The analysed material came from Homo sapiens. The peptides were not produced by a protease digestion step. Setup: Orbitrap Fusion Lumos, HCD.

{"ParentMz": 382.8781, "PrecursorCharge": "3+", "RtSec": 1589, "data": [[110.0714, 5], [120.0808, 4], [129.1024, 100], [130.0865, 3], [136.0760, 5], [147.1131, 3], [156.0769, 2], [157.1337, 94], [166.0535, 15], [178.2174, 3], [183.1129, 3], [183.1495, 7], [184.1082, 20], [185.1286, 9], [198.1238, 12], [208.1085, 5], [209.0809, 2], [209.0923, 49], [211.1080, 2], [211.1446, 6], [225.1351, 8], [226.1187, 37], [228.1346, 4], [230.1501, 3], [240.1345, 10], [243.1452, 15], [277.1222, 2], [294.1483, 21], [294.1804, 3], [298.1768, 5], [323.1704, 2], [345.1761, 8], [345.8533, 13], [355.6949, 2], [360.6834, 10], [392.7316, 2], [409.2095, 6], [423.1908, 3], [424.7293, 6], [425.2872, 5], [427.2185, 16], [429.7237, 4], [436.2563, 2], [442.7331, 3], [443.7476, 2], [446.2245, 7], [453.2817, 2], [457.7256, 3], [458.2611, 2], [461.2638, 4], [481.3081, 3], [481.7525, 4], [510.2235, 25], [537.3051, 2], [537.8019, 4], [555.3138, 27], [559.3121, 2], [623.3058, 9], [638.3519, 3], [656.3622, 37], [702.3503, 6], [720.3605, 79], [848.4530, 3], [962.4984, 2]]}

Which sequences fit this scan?
AINKPLSEKM[Oxidation]
Reliability: very strong

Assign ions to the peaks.
a2 157.1337 | y1 166.0535 | b2 185.1286 | y2-CH4SO 230.1501 | y2-NH3 277.1222 | y2 294.1483 | int PLS 298.1768 | int SEK 345.1761 | y6++ 360.6834 | y7-CH4SO++ 392.7316 | y3 423.1908 | y7++ 424.7293 | int PLSE 427.2185 | y4-CH4SO 446.2245 | int INKP 453.2817 | int LSEK 458.2611 | y8++ 481.7525 | y4 510.2235 | int PLSEK 555.3138 | y5-CH4SO 559.3121 | y5 623.3058 | y6-CH4SO 656.3622 | y6-H2O 702.3503 | y6 720.3605 | y7 848.4530 | y8 962.4984

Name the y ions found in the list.
y1, y2, y3, y4, y5, y6, y7 and y8.

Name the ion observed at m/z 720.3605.
That peak, m/z 720.3605, is y6: the last 6 residues (PLSEKM), charge 1+.